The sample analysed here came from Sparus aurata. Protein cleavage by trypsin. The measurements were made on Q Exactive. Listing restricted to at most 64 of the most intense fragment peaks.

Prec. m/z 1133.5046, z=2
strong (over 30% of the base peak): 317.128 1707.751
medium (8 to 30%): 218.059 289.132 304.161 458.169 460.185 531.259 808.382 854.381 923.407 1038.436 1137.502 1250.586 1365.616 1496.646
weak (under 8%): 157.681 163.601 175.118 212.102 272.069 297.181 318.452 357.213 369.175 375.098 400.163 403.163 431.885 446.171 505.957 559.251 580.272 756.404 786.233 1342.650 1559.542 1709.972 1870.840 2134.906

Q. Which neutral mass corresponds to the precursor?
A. Multiplying (m/z − 1.00728) by 2 gives a neutral mass of 2264.995 Da.

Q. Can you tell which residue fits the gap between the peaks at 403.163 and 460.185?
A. Gap of 57.022 observed, consistent with residue mass 57.021 for glycine (G).

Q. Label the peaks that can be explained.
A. [(175.12, "y1 +R"), (304.16, "y2 +E"), (580.27, "y4 +FE"), (808.38, "y6 +EV"), (923.41, "y7 +D"), (1038.44, "y8 +D"), (1137.50, "y9 +V"), (1250.59, "y10 +I"), (1365.62, "y11 +D"), (1496.65, "y12 +M"), (1707.75, "y14 +PN"), (854.38, "y14++"), (403.16, "b3 +LEC(cam)"), (460.19, "b4 +G"), (559.25, "b5 +V"), (2134.91, "y18-H2O"), (531.26, "a5"), (212.10, "internal-PN"), (218.06, "internal-C(cam)G"), (317.13, "internal-C(cam)GV"), (446.17, "internal-EC(cam)GV"), (458.17, "internal-PNMD")]

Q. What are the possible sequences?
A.
1. LEC(cam)GVPNMDIVDDEVFEER	0.99

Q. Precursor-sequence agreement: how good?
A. The calculated m/z is 1133.5038, so the error is +0.7 ppm.

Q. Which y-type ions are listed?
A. y1, y2, y4, y6, y7, y8, y9, y10, y11, y12 and y14.